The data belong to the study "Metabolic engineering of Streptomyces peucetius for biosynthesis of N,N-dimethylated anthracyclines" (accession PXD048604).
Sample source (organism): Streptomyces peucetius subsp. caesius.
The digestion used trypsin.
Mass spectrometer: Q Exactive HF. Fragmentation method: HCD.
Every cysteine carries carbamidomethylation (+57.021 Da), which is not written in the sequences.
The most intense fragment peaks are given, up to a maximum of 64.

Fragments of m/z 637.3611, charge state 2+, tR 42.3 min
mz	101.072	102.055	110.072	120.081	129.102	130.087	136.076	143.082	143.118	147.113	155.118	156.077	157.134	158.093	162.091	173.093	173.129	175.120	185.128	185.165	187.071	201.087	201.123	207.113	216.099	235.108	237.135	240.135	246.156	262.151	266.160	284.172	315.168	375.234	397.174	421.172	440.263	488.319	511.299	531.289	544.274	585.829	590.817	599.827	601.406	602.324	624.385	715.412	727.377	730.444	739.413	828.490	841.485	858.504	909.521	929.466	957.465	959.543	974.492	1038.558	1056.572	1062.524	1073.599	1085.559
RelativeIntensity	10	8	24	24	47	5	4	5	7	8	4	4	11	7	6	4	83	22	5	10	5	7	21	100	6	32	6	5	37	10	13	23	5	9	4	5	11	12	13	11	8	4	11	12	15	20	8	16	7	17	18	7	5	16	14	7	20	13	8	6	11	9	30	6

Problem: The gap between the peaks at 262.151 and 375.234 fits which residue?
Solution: The match is leucine or isoleucine (L/I): gap 113.083, residue mass 113.084.

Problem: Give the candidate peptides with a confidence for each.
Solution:
#1 TVNTQELLLSR 0.99

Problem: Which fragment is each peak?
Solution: imm. Q 101.072, imm. E 102.055, y1-17 158.093, a2 173.129, y1 175.120, b2 201.123, y2 262.151, b3 315.168, y3 375.234, y4 488.319, b5 544.274, y5 601.406, y6 730.444, y7-17 841.485, y7 858.504, y8 959.543, y9-17 1056.572, y9 1073.599
Likely also present: ALGRAEETEKLIAGIDAR (3+, m/z 638.36): b2 185.128, y2 246.156, y5 531.289, y6 602.324, y7 715.412, b7 727.377, y8 828.490, b9 957.465, b10 1085.559